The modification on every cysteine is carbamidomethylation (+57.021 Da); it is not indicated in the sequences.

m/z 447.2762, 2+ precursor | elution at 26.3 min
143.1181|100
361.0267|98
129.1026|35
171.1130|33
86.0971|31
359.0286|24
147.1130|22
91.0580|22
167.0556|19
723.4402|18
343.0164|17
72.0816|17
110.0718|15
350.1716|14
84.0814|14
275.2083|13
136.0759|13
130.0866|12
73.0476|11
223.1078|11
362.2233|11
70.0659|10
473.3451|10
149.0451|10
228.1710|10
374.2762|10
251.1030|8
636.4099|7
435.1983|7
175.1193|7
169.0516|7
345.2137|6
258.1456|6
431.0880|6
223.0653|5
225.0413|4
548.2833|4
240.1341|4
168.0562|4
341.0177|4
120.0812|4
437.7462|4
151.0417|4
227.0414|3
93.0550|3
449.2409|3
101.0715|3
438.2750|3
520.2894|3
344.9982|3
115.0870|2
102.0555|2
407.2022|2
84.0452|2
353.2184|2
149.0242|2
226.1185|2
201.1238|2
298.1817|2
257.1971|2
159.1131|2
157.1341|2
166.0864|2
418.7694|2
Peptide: GLSYVVKK
Assignment confidence: 0.99
Not ruled out: n/a
Mods: none; Precursor error: -0.4 ppm; Cleavages seen: 7 of 7; Protein match: Asn/thr-rich large protein family protein (Esi_0024_0055, D8LJ44); Residues: 146-153; Organism: Ectocarpus siliculosus; Precursor neutral mass: 892.538 Da; Order taken from the database: none
Peak labels: V immonium at 72.0816, K-NH3 immonium at 84.0814, L/I immonium at 86.0971, y1-H2O at 129.1026, y1-NH3 at 130.0866, Y immonium at 136.0759, a2 at 143.1181, y1 at 147.1130, b2 at 171.1130, int(LS) at 201.1238, int(SY-CO) at 223.1078, int(VK) at 228.1710, b3-H2O at 240.1341, int(SY) at 251.1030, y2-H2O at 257.1971, b3 at 258.1456, y2 at 275.2083, int(SYV) at 350.1716, y6-H2O++ at 353.2184, y6++ at 362.2233, y3 at 374.2762, y7++ at 418.7694, precursor-H2O++ at 438.2750, int(SYVV) at 449.2409, y4 at 473.3451, y5 at 636.4099, y6 at 723.4402

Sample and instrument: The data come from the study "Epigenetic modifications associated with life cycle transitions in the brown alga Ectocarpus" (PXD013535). Source organism: Ectocarpus siliculosus. Recorded for this sample: strain: Ec32; material: histones from isolated nuclei; extract: acid-extracted histones, SDS-PAGE gel band, protease digest. Enzyme used for proteolysis: trypsin. How were the spectra acquired? On Q Exactive HF-X, using HCD.